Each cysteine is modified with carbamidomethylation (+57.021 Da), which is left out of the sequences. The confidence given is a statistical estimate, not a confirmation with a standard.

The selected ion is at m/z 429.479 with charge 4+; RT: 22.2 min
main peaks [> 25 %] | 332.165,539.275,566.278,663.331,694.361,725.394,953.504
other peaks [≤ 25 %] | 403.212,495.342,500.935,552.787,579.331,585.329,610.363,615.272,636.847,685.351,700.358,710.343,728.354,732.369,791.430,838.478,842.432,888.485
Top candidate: VDLDDRLPKPYMPR
Conf.: very strong
Matched intensity: 66%
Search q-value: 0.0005
Observed mass: 1713.887 Da
Matched peaks: 403.212 -> y3+, 566.278 -> y4+, 663.331 -> y5+, 332.165 -> y5++, 791.430 -> y6+, 888.485 -> y7+, 579.331 -> y9++, 636.847 -> y10++, 694.361 -> y11++, 500.935 -> y12+++, 539.275 -> y13+++, 685.351 -> y11-H2O++, 495.342 -> internal RLPK

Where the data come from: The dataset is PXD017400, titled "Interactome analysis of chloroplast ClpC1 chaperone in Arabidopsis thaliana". Sample: Arabidopsis thaliana. The sample was digested using trypsin. Recorded on Q Exactive.